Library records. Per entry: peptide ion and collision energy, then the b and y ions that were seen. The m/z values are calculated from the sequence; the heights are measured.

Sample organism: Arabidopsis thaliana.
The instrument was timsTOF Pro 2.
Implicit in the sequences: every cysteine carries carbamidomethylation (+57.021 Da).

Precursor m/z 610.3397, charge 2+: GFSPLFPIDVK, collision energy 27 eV
502.266	780	b5
571.345	947	y5
649.334	999	b6
718.413	801	y6
831.497	614	y7
928.550	833	y8

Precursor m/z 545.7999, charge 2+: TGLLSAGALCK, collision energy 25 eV
272.160	534	b3
548.286	622	y5
619.323	189	y6
671.372	258	b8
706.355	999	y7
819.439	496	y8

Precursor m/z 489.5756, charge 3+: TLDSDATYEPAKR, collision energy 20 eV
432.732	39	y7^2
468.251	637	y8^2
471.304	362	y4
532.225	449	b5
600.346	310	y5
626.794	781	y11^2
683.336	999	y12^2
704.310	96	b7
763.410	667	y6
864.457	646	y7
935.495	358	y8
1050.521	297	y9

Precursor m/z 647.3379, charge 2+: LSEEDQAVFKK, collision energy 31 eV
422.276	999	y3
592.382	707	y5
720.440	804	y6
835.467	866	y7
964.510	513	y8
1093.552	778	y9
1180.584	619	y10

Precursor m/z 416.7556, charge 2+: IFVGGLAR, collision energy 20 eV
261.160	501	b2
360.228	282	b3
416.262	278	y4
473.283	790	y5
474.271	388	b5
572.352	999	y6
719.420	278	y7

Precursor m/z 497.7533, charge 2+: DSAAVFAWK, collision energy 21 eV
274.103	654	b3
333.192	999	y2
345.140	789	b4
404.229	296	y3
444.209	438	b5
551.298	660	y4
650.366	925	y5
721.403	641	y6
792.440	734	y7

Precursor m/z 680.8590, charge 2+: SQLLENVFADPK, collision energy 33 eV
329.182	435	b3
359.193	671	y3
430.230	618	y4
571.309	496	b5
577.298	541	y5
676.366	648	y6
685.352	519	b6
790.409	420	y7
919.452	999	y8
1002.525	282	b9
1032.536	519	y9
1145.620	709	y10

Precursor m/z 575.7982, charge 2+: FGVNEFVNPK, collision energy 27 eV
244.166	746	y2
457.277	999	y4
604.345	575	y5
733.388	657	y6
847.431	294	y7
946.499	322	y8
1003.521	609	y9

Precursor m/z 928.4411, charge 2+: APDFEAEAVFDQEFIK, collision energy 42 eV
431.193	606	b4
536.308	978	y4
560.235	507	b5
631.272	978	b6
664.366	521	y5
760.315	350	b7
779.393	999	y6
831.352	614	b8
926.462	471	y7
930.420	457	b9
1025.530	606	y8
1096.567	778	y9
1192.516	649	b11
1225.610	571	y10
1296.647	136	y11